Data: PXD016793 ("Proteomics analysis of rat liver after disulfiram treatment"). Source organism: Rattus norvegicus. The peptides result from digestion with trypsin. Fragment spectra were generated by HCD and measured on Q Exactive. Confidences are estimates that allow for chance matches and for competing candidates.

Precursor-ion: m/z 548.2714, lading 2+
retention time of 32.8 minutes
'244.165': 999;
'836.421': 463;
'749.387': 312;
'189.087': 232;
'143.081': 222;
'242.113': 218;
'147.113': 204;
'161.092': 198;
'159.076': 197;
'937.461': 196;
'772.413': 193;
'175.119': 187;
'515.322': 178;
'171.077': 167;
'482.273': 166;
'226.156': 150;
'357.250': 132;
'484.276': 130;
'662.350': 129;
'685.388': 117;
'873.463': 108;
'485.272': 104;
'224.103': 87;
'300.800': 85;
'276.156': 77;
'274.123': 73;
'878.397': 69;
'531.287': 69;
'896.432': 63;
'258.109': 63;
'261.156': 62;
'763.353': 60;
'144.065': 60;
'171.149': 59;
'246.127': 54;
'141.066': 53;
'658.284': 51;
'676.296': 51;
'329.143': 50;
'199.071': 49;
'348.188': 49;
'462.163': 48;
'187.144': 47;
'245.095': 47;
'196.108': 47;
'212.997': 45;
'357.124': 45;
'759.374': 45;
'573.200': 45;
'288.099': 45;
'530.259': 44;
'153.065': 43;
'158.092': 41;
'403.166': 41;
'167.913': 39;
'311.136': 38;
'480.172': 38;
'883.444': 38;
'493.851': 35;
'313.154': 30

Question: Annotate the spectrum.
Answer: 147.113 -> y1 | 244.165 -> y2 | 357.250 -> y3 | 515.322 -> y5 | 662.350 -> y6 | 749.387 -> y7 | 836.421 -> y8 | 937.461 -> y9 | 159.076 -> b2 | 226.156 -> y2-H2O | 685.388 -> y7-CH4SO | 873.463 -> y9-CH4SO | 141.066 -> b2-H2O | 242.113 -> b3-H2O | 329.143 -> b4-H2O | 161.092 -> int(ST-CO) | 171.077 -> int(ST-H2O) | 189.087 -> int(ST)

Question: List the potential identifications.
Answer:
#1 ASTSSM(ox)GTLPK (99%)